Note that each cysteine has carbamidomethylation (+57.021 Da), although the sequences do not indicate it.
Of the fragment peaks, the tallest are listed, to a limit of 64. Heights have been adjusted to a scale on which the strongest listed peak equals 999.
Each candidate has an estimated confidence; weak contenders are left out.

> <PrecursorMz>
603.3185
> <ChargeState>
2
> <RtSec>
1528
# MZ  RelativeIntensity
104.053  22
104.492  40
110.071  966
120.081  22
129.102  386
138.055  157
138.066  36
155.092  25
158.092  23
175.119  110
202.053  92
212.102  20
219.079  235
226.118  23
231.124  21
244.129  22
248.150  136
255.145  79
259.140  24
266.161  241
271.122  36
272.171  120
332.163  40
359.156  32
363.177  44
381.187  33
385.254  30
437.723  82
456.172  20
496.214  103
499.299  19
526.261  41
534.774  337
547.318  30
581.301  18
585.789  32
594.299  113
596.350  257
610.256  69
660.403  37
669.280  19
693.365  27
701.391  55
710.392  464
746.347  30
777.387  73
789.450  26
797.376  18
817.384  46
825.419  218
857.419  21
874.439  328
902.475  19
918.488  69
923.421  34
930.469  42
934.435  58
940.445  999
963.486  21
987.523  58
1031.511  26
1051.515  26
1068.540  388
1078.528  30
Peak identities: y1 175.119, y8 918.488, b7 817.384, b8 930.469, y6 660.403, b2-NH3 271.122, y5 547.318, b6 746.347, y7 789.450, b9 1031.511, y2-NH3 259.140, y1-NH3 158.092, immonium M 104.053, a8 902.475
Sequences that fit:
* MREELSALTR - 90%
Calculated mass: 1204.6234 Da; Precursor mass error: -0.8 ppm; Explained intensity: 7%; Source protein: Synemin (SYNM, O15061); Observed mass: 1204.622 Da; Order taken from the database: M1-R2
Likely co-fragmented peptide: AM[Oxidation]LPPNSFQGK (2+, m/z 603.30): b2 219.079, b3 332.163, y7 777.387, y8 874.439, y9 987.523

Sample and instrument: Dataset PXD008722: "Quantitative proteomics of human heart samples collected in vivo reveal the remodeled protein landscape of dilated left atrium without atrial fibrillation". Organism of origin: Homo sapiens. Recorded for this sample: material: right atrium biopsy; clinical group: mitral valve regurgitation; fraction: 12. Proteolysis: trypsin. Data were collected with HCD fragmentation on Q Exactive.